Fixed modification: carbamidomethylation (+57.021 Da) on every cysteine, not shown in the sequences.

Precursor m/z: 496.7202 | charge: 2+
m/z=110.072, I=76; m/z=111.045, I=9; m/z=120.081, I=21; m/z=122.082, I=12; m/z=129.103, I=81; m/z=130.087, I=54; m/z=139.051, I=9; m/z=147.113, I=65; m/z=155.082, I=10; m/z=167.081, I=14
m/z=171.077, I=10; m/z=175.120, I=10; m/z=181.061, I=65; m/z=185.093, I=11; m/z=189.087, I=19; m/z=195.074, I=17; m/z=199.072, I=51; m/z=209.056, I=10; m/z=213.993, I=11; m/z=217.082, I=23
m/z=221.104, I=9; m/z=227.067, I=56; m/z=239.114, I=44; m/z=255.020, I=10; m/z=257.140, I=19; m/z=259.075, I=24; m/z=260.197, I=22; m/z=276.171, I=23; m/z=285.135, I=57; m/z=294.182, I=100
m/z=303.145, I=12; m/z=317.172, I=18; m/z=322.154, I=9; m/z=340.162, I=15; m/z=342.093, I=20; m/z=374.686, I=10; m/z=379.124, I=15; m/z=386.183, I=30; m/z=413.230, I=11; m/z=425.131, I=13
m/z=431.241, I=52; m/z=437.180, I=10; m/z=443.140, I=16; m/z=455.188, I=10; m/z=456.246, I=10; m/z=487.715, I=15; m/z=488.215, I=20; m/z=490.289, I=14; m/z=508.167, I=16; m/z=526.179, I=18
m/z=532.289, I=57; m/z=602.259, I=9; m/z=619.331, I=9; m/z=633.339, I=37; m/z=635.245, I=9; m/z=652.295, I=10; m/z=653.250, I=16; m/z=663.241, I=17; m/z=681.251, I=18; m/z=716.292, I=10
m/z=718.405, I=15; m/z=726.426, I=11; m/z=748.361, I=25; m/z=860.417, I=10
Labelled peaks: 147.113 y1+ +K | 294.182 y2+ +F | 431.241 y3+ +H | 532.289 y4+ +T | 633.339 y5+ +T | 317.172 y5++ | 748.361 y6+ +D | 374.686 y6++ | 129.103 y1-H2O+ | 130.087 y1-NH3+ | 276.171 y2-H2O+ | 413.230 y3-H2O+ | 227.067 b2-H2O+ | 342.093 b3-H2O+ | 443.140 b4-H2O+ | 681.251 b6-H2O+ | 217.082 a2+ | 487.715 precursor-H2O++ | 221.104 internal TH-H2O | 239.114 internal TH | 257.140 internal HF-CO | 285.135 internal HF | 322.154 internal TTH-H2O | 340.162 internal TTH | 386.183 internal THF | 455.188 internal DTTH | 110.072 imm H | 120.081 imm F
Interpretation: EDDTTHFK, probability 99%
Formula: C42H61N11O17; Monoisotopic mass: 991.4247 Da; Bond coverage: 6 of 7; Protein match: Dynein axonemal heavy chain 14 (DNAH14, Q0VDD8); Position in protein: 405-412; Organism: Homo sapiens; Precursor neutral mass: 991.426 Da; Order taken from the database: E1-D2

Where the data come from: Organism(s): Homo sapiens. Ion dissociation was performed by HCD.